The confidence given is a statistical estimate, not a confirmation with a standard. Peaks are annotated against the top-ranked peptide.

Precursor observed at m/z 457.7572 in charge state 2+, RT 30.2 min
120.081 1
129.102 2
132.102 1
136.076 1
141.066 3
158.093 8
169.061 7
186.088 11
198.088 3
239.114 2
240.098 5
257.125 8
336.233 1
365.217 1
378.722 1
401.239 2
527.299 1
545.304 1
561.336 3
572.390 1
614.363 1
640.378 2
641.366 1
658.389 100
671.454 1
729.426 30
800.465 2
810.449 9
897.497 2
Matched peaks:
y1 +L	132.102
y5	561.336
y6 +P	658.389
y7 +A	729.426
y7++	365.217
y8 +A	800.465
b2 +NA	186.088
b3 +A	257.125
y6-H2O	640.378
y6-NH3	641.366
b2-NH3	169.061
b3-H2O	239.114
b3-NH3	240.098
a2	158.093
Interpretation: NAAPTRTAL (confident)
PTMs: none; Formula: C38H67N13O13; Calculated mass: 913.4981 Da; Error: +1.9 ppm; Explained intensity: 85%; Bond coverage: 5 of 8; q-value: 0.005; Protein's organism: Homo sapiens; Precursor neutral mass: 913.500 Da; Order taken from the database: T5-A8

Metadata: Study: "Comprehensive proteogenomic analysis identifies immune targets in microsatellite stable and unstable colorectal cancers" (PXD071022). This sample is of Homo sapiens origin. These peptides were analyzed without prior protease digestion. Data were collected on Orbitrap Ascend.